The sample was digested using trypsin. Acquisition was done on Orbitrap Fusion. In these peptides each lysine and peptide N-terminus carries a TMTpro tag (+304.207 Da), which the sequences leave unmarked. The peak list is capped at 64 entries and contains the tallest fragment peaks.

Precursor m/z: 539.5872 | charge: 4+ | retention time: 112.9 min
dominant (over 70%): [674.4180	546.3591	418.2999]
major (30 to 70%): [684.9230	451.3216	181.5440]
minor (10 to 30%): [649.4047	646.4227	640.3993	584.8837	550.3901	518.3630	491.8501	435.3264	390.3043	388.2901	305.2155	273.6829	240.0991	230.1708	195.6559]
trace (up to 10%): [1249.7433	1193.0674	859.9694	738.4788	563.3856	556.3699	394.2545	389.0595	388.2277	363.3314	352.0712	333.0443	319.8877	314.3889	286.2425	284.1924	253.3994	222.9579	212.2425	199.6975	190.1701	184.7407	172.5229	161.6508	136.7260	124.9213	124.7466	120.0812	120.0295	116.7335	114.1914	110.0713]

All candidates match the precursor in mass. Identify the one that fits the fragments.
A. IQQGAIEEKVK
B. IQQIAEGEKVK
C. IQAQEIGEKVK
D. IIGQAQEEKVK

Which one? B, IQQIAEGEKVK.

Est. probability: 0.99
Fragment annotation: intact tag at 305.2155 | a1 at 390.3043 | b1 at 418.2999 | y1 at 451.3216 | y3^2 at 491.8501 | a2 at 518.3630 | b2 at 546.3591 | y2 at 550.3901 | y4^2 at 556.3699 | y5^2 at 584.8837 | y6-H2O^2 at 640.3993 | a3 at 646.4227 | y6^2 at 649.4047 | b3 at 674.4180 | y7^2 at 684.9230